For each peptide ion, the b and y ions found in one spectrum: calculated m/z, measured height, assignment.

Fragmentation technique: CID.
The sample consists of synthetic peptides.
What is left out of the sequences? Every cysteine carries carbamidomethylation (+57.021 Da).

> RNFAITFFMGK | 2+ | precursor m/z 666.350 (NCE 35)
1185.5874;44 b10
1175.5918;8 y10
1128.5659;53 b9
1061.5488;12 y9
997.5254;57 b8
914.4804;9 y8
850.4570;51 b7
843.4433;9 y7
730.3593;24 y6
703.3886;20 b6
629.3116;61 y5
602.3409;100 b5
593.2973;21 b10++
588.2995;27 y10++
531.2781;86 y9++
499.2664;9 b8++
489.2568;12 b4
482.2432;29 y4
422.2253;7 y7++
418.2197;9 b3
352.1979;16 b6++
335.1747;20 y3
315.1594;3 y5++
271.1513;5 b2
204.1343;13 y2

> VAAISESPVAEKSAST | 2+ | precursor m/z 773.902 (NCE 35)
1447.7275;1 y15
1427.7377;1 b15
1376.6903;2 y14
1340.7056;20 b14
1305.6532;8 y13
1269.6685;3 b13
1192.5692;75 y12
1182.6365;11 b12
1105.5371;54 y11
1054.5415;28 b11
976.4946;72 y10
925.4989;15 b10
889.4625;85 y9
854.4618;28 b9
792.4098;4 y8
755.3934;100 b8
724.3674;10 y15++
714.3724;41 b15++
693.3414;36 y7
688.8488;61 y14++
670.8564;51 b14++
658.3406;34 b7
653.3303;67 y13++
635.3379;8 b13++
622.3043;33 y6
571.3086;25 b6
553.2722;10 y11++
493.2617;34 y5
442.2660;17 b5
365.1667;2 y4
355.2340;10 b4
278.1347;1 y3
242.1499;9 b3

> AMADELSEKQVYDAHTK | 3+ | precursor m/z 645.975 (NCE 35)
1551.6996;1 b14
1365.6355;1 b12
1202.5721;2 b11
1103.5038;3 b10
1089.5687;1 y9
975.4452;3 b9
961.4738;2 y8
932.9409;3 y16++
895.4067;2 b16++
867.4207;100 y15++
847.3502;2 b8
844.8829;3 b15++
833.4152;9 y7
831.9021;20 y14++
776.3534;1 b14++
774.3887;7 y13++
740.8348;1 b13++
734.3468;22 y6
718.3076;1 b7
709.8674;8 y12++
683.3214;1 b12++
653.3253;2 y11++
631.2756;3 b6
609.8093;3 y10++
601.7897;5 b11++
571.2834;6 y5
552.2555;9 b10++
545.2880;3 y9++
518.1915;1 b5
488.2262;1 b9++
481.2405;1 y8++
456.2565;4 y4
417.2112;1 y7++
389.1489;2 b4
385.2194;1 y3
367.6770;2 y6++
286.1454;1 y5++
274.1220;1 b3
248.1605;1 y2
228.6319;1 y4++
203.0849;3 b2